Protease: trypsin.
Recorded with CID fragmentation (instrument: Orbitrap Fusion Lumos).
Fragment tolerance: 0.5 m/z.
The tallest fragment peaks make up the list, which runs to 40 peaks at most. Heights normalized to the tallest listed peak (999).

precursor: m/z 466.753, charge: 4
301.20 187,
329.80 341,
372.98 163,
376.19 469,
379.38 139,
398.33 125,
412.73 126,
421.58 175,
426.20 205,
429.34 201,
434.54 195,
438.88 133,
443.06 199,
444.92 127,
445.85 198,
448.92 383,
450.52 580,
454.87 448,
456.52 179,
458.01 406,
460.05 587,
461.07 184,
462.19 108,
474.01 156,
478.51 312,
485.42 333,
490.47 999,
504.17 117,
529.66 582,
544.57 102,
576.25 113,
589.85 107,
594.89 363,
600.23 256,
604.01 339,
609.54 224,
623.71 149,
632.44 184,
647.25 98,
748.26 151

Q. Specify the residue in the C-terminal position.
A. K, lysine.

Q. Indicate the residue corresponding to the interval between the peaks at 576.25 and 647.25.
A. For a gap of 71.00, the match is alanine (A), with residue mass 71.04.

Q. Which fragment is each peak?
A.
  376.19 y1
  504.17 y2
  301.20 y3^2+
  329.80 y4^2+
  398.33 y5^2+
  490.47 y7^2+
  609.54 y9^2+
  576.25 b3
  647.25 b4
  748.26 b5
  604.01 b9^2+
  632.44 b10^2+

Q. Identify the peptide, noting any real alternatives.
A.
- [TMT6plex]-SC[Carbamidomethyl]VATHPSHGPQK[TMT6plex], 99%